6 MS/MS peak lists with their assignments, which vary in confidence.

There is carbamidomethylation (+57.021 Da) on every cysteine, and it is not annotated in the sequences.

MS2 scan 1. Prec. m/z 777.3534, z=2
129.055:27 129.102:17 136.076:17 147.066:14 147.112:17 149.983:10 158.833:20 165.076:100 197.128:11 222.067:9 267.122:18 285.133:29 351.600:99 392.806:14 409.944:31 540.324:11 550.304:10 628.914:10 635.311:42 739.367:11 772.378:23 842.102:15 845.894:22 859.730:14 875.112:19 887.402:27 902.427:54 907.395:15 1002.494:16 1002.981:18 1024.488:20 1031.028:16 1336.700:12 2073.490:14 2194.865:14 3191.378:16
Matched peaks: nothing assigned
Candidate sequences: unknown

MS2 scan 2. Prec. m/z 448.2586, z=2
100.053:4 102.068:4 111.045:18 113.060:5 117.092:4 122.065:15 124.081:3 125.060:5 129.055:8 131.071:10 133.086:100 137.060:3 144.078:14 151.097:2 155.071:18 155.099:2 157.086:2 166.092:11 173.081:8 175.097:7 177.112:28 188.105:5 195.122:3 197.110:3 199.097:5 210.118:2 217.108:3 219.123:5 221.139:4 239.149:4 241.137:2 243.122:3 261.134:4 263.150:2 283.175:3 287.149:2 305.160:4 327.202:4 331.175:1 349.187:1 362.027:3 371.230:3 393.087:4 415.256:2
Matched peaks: nothing assigned
Candidate sequences: none found

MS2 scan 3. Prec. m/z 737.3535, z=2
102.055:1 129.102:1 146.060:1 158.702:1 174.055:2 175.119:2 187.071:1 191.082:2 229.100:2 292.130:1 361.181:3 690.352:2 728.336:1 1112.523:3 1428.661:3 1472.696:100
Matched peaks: nothing assigned
Candidate sequences: no reliable match

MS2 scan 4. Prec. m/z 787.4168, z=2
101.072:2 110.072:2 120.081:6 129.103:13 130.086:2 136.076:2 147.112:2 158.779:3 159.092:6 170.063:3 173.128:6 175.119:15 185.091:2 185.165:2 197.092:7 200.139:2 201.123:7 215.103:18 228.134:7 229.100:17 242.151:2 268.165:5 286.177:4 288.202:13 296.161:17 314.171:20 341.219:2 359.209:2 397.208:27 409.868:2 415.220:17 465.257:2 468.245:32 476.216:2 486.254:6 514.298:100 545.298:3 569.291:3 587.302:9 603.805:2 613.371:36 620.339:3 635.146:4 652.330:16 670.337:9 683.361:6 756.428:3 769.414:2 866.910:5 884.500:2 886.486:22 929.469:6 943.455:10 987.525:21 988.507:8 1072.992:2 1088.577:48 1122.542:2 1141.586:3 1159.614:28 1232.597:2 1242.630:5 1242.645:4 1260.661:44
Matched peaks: nothing assigned
Candidate sequences: unidentified

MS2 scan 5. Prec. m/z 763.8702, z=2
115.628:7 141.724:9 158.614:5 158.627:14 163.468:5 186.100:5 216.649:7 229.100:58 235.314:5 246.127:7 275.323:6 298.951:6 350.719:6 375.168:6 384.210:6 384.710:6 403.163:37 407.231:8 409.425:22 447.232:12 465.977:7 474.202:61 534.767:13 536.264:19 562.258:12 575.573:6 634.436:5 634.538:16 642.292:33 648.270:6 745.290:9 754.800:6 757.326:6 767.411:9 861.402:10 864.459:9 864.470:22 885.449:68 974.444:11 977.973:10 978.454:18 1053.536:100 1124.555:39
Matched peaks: nothing assigned
Candidate sequences: no confident match

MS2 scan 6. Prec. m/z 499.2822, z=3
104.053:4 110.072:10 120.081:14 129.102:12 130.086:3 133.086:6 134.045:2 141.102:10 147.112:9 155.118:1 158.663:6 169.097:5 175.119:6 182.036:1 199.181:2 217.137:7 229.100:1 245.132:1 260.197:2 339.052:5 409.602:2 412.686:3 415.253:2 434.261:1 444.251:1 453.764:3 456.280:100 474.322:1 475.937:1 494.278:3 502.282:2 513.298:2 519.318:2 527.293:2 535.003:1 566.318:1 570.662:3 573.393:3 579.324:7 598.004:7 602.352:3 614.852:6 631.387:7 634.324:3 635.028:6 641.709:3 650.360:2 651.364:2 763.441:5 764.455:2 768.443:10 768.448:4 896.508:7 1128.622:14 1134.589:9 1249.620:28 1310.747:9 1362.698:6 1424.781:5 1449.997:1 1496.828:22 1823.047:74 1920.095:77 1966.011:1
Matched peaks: nothing assigned
Candidate sequences: none found

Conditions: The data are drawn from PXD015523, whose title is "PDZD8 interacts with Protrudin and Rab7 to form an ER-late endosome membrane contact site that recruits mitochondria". The sample under study is from Homo sapiens. Digestion of the proteins employed trypsin. Acquired on Q Exactive Plus. Charge deconvolution was applied to those fragments whose charge was readable.